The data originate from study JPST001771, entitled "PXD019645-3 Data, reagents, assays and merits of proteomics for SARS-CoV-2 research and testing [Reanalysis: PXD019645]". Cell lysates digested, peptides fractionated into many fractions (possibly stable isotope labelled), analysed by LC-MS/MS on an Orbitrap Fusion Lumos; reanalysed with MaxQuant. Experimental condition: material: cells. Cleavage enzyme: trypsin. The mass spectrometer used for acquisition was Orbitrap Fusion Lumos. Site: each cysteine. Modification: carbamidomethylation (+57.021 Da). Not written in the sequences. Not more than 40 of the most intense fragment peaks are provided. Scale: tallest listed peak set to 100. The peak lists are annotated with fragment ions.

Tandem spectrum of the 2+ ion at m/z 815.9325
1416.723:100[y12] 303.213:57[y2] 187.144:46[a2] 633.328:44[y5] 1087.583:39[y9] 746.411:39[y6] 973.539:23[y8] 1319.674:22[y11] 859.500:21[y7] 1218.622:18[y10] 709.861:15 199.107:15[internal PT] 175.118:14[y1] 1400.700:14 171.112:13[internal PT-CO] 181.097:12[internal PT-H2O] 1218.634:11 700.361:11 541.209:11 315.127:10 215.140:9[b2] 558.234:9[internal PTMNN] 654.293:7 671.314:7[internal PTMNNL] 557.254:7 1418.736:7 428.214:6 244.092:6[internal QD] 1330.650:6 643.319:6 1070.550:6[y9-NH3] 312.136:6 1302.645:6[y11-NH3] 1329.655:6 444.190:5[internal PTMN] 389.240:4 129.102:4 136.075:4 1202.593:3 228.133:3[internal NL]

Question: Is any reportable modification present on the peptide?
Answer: None to report.

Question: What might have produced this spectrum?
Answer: TLPTMNNLISQDKR 99%

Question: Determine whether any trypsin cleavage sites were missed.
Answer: The count is 1, after K13.

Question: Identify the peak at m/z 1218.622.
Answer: The peak at m/z 1218.622 is y10: the last 10 residues (MNNLISQDKR), charge 1+.